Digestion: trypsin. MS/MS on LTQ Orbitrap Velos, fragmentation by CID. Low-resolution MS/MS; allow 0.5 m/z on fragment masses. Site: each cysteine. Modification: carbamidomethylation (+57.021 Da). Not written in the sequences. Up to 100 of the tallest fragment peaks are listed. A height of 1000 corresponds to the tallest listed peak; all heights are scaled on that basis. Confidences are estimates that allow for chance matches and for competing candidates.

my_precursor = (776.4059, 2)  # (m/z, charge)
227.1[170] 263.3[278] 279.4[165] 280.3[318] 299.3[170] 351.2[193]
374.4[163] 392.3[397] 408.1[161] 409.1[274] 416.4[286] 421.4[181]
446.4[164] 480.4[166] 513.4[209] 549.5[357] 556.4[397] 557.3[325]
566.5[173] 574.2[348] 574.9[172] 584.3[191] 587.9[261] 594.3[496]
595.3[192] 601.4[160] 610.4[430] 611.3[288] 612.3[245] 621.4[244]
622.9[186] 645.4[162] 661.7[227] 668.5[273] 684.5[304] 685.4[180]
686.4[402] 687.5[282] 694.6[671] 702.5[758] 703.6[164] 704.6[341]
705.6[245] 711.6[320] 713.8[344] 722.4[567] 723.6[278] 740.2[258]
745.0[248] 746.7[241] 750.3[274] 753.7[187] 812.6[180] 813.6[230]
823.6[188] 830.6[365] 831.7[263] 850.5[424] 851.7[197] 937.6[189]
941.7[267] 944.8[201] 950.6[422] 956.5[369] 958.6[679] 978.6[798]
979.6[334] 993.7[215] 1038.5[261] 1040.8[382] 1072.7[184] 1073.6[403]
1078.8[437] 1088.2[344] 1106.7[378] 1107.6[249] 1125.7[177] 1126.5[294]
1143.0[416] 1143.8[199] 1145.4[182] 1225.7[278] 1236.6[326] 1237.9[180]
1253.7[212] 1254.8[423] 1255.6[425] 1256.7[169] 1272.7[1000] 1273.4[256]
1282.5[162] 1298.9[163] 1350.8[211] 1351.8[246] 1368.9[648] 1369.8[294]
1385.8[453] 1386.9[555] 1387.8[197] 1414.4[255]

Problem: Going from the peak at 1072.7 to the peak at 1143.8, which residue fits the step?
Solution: Difference 71.1, in line with alanine (A) (residue mass 71.0).

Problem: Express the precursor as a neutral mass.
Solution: (m/z − 1.00728) × 2 = 1550.797 Da.

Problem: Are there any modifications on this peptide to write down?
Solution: Yes. Mods: a heavy SILAC label on R2 and a heavy SILAC label on R12.

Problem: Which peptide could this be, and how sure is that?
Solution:
1) LR(+10)EANQQQQFNR(+10), confident

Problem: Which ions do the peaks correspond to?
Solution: 263.3 b2-NH3, 280.3 b2, 299.3 y2, 392.3 b3-NH3, 446.4 y3, 480.4 b4, 556.4 y4-H2O, 566.5 a5, 594.3 b5, 595.3 b5 isotope, 684.5 y5-H2O or b11++, 702.5 y5, 703.6 y5 isotope, 722.4 b6, 830.6 y6, 850.5 b7, 958.6 y7, 978.6 b8, 979.6 b8 isotope, 1072.7 y8, 1106.7 b9, 1107.6 b9 isotope, 1143.8 y9, 1253.7 b10, 1272.7 y10, 1350.8 b11-NH3